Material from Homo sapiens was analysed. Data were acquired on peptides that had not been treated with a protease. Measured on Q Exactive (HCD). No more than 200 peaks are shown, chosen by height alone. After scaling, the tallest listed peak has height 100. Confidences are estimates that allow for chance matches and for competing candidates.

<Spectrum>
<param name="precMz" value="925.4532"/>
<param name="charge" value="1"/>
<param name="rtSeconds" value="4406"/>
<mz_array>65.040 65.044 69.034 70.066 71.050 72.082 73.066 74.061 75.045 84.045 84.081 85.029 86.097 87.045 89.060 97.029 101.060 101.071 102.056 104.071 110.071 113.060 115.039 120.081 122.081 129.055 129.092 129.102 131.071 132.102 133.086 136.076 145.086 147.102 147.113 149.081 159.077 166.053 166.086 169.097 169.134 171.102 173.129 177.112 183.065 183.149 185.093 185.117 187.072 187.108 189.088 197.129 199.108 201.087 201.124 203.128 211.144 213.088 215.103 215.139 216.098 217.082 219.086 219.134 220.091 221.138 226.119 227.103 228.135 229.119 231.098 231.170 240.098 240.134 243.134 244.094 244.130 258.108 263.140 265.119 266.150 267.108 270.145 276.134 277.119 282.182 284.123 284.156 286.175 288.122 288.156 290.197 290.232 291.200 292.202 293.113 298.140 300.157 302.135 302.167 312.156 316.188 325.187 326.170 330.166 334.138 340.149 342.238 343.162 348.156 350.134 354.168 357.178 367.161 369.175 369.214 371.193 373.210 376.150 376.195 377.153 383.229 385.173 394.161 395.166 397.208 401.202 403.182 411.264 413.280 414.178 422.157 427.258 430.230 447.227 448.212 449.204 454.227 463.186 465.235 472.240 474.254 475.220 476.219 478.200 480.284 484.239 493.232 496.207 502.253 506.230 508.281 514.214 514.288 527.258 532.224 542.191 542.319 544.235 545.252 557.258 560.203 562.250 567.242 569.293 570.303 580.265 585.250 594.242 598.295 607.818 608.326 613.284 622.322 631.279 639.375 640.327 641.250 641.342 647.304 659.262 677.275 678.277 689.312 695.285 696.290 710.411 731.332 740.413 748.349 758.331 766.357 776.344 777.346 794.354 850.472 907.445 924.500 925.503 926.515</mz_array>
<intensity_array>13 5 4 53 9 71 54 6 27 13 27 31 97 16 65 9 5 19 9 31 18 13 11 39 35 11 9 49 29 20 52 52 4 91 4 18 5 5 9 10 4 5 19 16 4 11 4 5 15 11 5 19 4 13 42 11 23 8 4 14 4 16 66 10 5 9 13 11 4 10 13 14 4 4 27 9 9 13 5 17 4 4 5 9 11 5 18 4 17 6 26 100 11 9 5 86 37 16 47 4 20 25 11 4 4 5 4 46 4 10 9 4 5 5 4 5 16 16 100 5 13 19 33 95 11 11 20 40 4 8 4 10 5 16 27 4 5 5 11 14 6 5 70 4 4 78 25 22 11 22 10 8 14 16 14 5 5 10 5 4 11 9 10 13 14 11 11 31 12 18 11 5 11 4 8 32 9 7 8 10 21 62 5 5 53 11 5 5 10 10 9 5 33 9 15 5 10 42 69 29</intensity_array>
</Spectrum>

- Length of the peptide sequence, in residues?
  It has 8 residues.

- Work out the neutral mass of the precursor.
  Computed: 924.446 Da. Method: (m/z − 1.00728) × 1.

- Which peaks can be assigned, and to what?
  132.102 [y1 +L]; 231.170 [y2 +V]; 293.113 [b2 +YE]; 394.161 [b3 +T]; 493.232 [b4 +V]; 580.265 [b5 +S]; 695.285 [b6 +D]; 794.354 [b7 +V]; 514.288 [y5-H2O]; 475.220 [b4-H2O]; 562.250 [b5-H2O]; 677.275 [b6-H2O]; 776.344 [b7-H2O]; 265.119 [a2]; 465.235 [a4]; 766.357 [a7]; 907.445 [precursor-H2O]; 270.145 [int(TVS-H2O)]; 284.123 [int(VSD-H2O)]; 288.156 [int(TVS)]; 302.135 [int(VSD)]; 312.156 [int(ETV-H2O)]; 330.166 [int(ETV)]; 401.202 [int(VSDV)]; 403.182 [int(TVSD)]; 72.082 [imm(V)]; 74.061 [imm(T)]; 84.045 [imm(E-H2O)]; 86.097 [imm(L/I)]; 102.056 [imm(E)]; 136.076 [imm(Y)]; 395.166 [b3 isotope]; 678.277 [b6-H2O isotope]; 696.290 [b6 isotope]; 777.346 [b7-H2O isotope]

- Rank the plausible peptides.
  1) YETVSDVL	99%

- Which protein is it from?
  Conserved oligomeric Golgi complex subunit 2 (COG2, Q14746), residues 647 to 654.

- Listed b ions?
  b2, b3, b4, b5, b6 and b7.

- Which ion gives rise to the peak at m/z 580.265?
  The m/z 580.265 peak is b5, meaning the first 5 residues (YETVS), charge 1+.